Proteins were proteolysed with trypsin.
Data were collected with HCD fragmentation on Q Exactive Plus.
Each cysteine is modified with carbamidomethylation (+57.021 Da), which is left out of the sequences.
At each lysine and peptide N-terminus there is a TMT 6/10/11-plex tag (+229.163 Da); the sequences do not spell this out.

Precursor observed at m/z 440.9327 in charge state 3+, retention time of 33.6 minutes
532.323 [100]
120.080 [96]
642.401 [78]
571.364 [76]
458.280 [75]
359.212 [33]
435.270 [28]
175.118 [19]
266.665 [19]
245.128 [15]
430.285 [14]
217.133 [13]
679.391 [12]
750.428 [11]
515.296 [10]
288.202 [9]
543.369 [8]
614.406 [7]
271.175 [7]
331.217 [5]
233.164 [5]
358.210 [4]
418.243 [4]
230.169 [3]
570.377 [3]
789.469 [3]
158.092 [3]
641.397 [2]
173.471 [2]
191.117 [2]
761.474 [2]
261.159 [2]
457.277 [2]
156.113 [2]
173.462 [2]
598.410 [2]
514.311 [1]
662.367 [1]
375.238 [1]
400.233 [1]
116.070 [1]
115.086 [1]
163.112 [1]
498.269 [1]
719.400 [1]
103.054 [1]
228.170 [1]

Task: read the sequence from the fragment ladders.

A precursor at m/z 440.9327 with charge 3+ means a neutral mass of 1319.776 Da.

We read the y series from the C-terminus, starting from water plus a proton (19.018):
y1 175.118: +156.100 = R
y2 288.202: +113.084 = L/I
y3 435.270: +147.068 = F
y4 532.323: +97.053 = P
y5 679.391: +147.068 = F
y6 750.428: +71.037 = A
Between the last y ion and the whole peptide (MH+): 570.36 = a stretch that the mass alone does not identify

b ladder as read from the N-terminus, with a proton (1.007) as the base:
b1 359.212: +358.205 = E with the terminal +229.16
b2 458.280: +99.068 = V
b3 571.364: +113.084 = L/I
b4 642.401: +71.037 = A
b5 789.469: +147.068 = F

The match is the peptide EVIAFPFLR. Its calculated mass is 1319.780 Da. Telling L from I takes more than these masses.

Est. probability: 0.99
Annotation: 532.32 (y4), 120.08 (F immonium), 642.40 (b4), 571.36 (b3), 458.28 (b2), 359.21 (b1), 435.27 (y3), 175.12 (y1), 266.67 (y4^2), 245.13 (internal FP), 430.29 (a2), 217.13 (internal FP-CO), 679.39 (y5), 750.43 (y6), 515.30 (y4-NH3), 288.20 (y2), 543.37 (a3), 614.41 (a4), 271.18 (y2-NH3), 331.22 (a1), 233.16 (internal FL-CO), 358.21 (internal PFL), 418.24 (y3-NH3), 230.17 (tag ion), 789.47 (b5), 158.09 (y1-NH3), 761.47 (a5), 261.16 (internal FL), 514.31 (y4-H2O), 662.37 (y5-NH3)